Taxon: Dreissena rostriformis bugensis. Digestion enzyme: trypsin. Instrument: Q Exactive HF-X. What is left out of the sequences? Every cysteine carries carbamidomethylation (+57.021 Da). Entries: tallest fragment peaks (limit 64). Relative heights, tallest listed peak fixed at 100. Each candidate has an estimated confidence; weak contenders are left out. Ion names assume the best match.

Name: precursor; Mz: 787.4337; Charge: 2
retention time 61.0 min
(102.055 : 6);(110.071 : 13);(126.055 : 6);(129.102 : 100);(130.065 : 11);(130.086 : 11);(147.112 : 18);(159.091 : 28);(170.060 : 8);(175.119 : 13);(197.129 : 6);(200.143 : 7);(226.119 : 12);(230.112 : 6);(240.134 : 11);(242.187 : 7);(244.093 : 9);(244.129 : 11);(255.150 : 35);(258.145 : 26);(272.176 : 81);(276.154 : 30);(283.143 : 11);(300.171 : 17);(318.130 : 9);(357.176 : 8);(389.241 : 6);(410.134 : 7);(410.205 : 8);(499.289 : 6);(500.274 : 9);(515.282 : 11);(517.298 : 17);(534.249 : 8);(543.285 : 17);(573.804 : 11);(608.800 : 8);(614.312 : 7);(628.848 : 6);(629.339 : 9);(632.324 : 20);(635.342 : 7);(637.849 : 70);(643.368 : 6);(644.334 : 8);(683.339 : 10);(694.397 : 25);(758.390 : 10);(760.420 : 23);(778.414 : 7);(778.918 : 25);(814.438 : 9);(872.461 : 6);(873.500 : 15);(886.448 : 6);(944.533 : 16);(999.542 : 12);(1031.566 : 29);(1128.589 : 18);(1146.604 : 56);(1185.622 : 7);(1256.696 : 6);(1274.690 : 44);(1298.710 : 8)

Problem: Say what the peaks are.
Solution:
- 147.112: y1
- 276.154: y2
- 389.241: y3
- 517.298: y4
- 632.324: y5
- 760.420: y6
- 873.500: y7
- 944.533: y8
- 1031.566: y9
- 1146.604: y10
- 573.804: y10++
- 1274.690: y11
- 637.849: y11++
- 694.397: y12++
- 300.171: b2
- 543.285: b4
- 814.438: b7
- 1185.622: b10
- 1298.710: b11
- 129.102: y1-H2O
- 130.086: y1-NH3
- 258.145: y2-H2O
- 499.289: y4-H2O
- 500.274: y4-NH3
- 614.312: y5-H2O
- 1128.589: y10-H2O
- 1256.696: y11-H2O
- 628.848: y11-H2O++
- 629.339: y11-NH3++
- 683.339: b6-H2O
- 272.176: a2
- 778.414: parent-H2O++
- 778.918: parent-NH3++
- 242.187: int. LK
- 244.093: int. DQ
- 244.129: int. KD
- 357.176: int. DQI
- 102.055: imm E
- 159.091: imm W

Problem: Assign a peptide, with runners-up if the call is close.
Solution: WLKDSALKDQIEK
Match probability: 0.99

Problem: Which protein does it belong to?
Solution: Histidine kinase/HSP90-like ATPase domain-containing protein (DPMN_005153, A0A9D4MS56, Dreissena polymorpha), residues 621 to 633.